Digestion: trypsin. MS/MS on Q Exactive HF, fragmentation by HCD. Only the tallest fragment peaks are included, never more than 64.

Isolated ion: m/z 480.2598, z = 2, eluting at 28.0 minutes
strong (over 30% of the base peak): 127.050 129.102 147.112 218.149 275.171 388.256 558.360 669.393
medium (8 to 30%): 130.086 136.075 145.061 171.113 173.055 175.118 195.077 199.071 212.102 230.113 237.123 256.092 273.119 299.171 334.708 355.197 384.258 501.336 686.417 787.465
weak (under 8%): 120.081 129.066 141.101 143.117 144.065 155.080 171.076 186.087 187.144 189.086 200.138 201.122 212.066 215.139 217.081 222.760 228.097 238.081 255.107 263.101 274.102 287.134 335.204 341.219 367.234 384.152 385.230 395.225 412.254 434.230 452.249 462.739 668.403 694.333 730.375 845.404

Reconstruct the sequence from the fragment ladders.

The precursor sits at m/z 480.2598 with charge 2+, so the neutral mass is 958.505 Da.

y series, C-terminal end first, starting from the mass of water plus a proton (19.018):
y1 147.112: +128.094 = K
y2 218.149: +71.037 = A
y3 275.171: +57.022 = G
y4 388.256: +113.085 = L/I
y5 501.336: +113.080 = L/I
y6 558.360: +57.024 = G
y7 686.417: +128.057 = Q
y8 787.465: +101.048 = T
From the end of the y ladder to the whole peptide (MH+): 172.05 = maybe D + G; order not shown

b series from the N-terminal end, starting value H+ (1.007):
b2 173.055: +172.048 = maybe D + G; order not shown
b3 274.102: +101.047 = T

The steps fix {172.048}TQGLLGAK, where a mass stands for residues that they leave open. Leu and Ile weigh the same, so both are written L.

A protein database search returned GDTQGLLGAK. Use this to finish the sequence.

172.048 = GD (calculated 172.048)
The peptide's calculated mass is 958.508 Da.

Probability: 99%
Labelled peaks: y1+ +K 147.112; y2+ +A 218.149; y3+ +G 275.171; y4+ +L 388.256; y5+ +L 501.336; y6+ +G 558.360; y7+ +Q 686.417; y8+ +T 787.465; b2+ +GD 173.055; b3+ +T 274.102; y1-H2O+ 129.102; y1-NH3+ 130.086; y2-H2O+ 200.138; y2-NH3+ 201.122; y7-NH3+ 669.393; y8-H2O++ 385.230; b3-H2O+ 256.092; b4-H2O+ 384.152; a2+ 145.061; GA internal 129.066; GL-CO internal 143.117; GL internal 171.113; QG internal 186.087; DT-CO internal 189.086; DT-H2O internal 199.071; TQ-H2O internal 212.102; DT internal 217.081; TQ internal 230.113; TQG internal 287.134; QGL internal 299.171; GLLG internal 341.219; QGLL internal 412.254